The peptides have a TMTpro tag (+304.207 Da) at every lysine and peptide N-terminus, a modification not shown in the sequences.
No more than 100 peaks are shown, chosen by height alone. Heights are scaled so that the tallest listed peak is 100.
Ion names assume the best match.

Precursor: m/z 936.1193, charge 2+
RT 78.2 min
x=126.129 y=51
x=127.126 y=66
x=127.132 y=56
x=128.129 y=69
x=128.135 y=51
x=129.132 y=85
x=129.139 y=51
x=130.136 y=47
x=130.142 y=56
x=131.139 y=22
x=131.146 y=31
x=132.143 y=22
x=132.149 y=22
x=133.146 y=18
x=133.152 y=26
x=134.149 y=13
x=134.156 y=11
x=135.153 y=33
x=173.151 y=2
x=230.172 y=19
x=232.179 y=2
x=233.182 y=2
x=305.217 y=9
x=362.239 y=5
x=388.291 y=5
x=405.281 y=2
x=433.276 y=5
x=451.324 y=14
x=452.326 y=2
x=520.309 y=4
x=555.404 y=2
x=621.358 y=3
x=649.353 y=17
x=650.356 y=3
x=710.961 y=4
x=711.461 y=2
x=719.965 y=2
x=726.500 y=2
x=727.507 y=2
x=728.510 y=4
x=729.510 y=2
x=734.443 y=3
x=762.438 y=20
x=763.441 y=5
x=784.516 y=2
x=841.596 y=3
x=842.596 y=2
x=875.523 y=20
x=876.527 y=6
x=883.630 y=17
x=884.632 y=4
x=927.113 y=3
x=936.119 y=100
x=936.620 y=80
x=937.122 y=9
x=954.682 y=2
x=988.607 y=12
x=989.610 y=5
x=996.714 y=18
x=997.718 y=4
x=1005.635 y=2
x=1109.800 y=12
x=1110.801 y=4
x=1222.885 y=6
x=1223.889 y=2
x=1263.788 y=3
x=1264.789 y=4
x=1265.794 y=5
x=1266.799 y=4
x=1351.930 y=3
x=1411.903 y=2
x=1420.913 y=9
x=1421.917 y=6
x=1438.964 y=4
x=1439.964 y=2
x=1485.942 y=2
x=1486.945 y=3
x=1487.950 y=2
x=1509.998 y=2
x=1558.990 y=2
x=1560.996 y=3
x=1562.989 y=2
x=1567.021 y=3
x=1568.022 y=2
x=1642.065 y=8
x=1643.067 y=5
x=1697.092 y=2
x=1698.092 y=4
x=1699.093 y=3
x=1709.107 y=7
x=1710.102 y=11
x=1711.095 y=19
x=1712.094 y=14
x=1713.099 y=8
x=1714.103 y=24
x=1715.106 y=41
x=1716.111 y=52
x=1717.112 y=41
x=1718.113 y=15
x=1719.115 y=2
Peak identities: y1+ (451.32), y2+ (883.63), y3+ (996.71), y4+ (1109.80), y4++ (555.40), y5+ (1222.89), y6+ (1351.93), y7+ (1438.96), y8+ (1510.00), b1+ (362.24), b2+ (433.28), b3+ (520.31), b4+ (649.35), b5+ (762.44), b6+ (875.52), b7+ (988.61), b8+ (1420.91), b8++ (710.96), a2+ (405.28), a4+ (621.36), a5+ (734.44), prec-H2O++ (927.11), prec++ (936.12), tag ion (305.22), reporter (126.13), reporter (127.13), reporter (127.13), reporter (128.13), reporter (128.14), reporter (129.13), reporter (129.14), reporter (130.14), reporter (130.14), reporter (131.14), reporter (131.15), reporter (132.14), reporter (132.15), reporter (133.15), reporter (133.15), reporter (134.15), reporter (134.16), reporter (135.15), y1+ iso1 (452.33), b4+ iso1 (650.36), b8++ iso1 (711.46), b5+ iso1 (763.44), b6+ iso1 (876.53), y2+ iso1 (884.63), prec++ iso1 (936.62), prec++ iso2 (937.12), b7+ iso1 (989.61), y3+ iso1 (997.72), y4+ iso1 (1110.80), y5+ iso1 (1223.89), b8+ iso1 (1421.92), y7+ iso1 (1439.96)
Sequences that fit:
1. GASEIILKK (confidence 0.50)
2. GASEILLKK (confidence 0.50)
Leucine and isoleucine cannot be told apart here.

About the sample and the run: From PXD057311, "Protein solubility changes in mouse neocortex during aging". Origin (species): Mus musculus. Experimental condition: run type: fraction series; material: neocortex; fraction: basic pH fraction 20. Enzyme used for proteolysis: trypsin. Mass spectrometer Orbitrap Exploris 480, fragmentation HCD.